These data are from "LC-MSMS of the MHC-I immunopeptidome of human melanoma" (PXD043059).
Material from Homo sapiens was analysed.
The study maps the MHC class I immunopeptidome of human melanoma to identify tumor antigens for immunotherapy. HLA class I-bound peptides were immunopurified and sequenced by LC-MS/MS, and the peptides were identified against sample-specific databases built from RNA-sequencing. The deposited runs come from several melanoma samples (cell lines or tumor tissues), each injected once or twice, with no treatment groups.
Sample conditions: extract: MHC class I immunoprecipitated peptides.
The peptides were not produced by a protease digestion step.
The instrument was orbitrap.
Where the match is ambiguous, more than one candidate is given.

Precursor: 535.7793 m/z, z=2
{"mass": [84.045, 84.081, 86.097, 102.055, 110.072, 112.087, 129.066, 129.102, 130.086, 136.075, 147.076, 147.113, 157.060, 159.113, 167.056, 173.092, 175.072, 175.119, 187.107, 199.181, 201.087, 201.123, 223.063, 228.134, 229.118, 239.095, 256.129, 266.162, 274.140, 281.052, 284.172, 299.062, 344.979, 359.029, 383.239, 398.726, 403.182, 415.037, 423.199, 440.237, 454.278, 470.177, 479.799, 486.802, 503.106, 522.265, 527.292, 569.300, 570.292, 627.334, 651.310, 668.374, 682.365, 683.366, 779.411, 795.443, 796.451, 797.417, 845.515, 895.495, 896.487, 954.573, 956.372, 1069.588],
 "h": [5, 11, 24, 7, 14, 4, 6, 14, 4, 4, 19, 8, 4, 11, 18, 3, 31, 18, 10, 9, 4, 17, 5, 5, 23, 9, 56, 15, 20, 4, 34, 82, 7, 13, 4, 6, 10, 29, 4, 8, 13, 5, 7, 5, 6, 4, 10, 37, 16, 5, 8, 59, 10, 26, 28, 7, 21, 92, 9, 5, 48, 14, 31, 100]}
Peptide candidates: {"SSVEVDAVHK": "firm, 99%"}
Mods: none
Elemental formula: C45H75N13O17
Calculated mass: 1069.5404 Da
Matched intensity: 53%
Bonds covered: 8 of 9
Source protein: Adhesion G-protein coupled receptor G1 (ADGRG1, Q9Y653)
Protein positions: 391-400
Organism: Homo sapiens
Measured neutral mass: 1069.544 Da
Order taken from the database: none
Labelled peaks: 84.045: immonium E-H2O, 84.081: immonium K-NH3, 102.055: immonium E, 110.072: immonium H, 129.102: y1-H2O, 130.086: y1-NH3, 147.076: a2, 147.113: y1, 157.060: b2-H2O, 159.113: internal SV-CO, 175.072: b2, 187.107: internal SV, 201.123: internal VE-CO, 229.118: internal VE, 256.129: b3-H2O, 266.162: y2-H2O, 274.140: b3, 284.172: y2, 383.239: y3, 403.182: b4, 423.199: internal DAVH, 440.237: y8-NH3++, 454.278: y4, 569.300: y5, 668.374: y6, 779.411: y7-H2O, 797.417: y7, 896.487: y8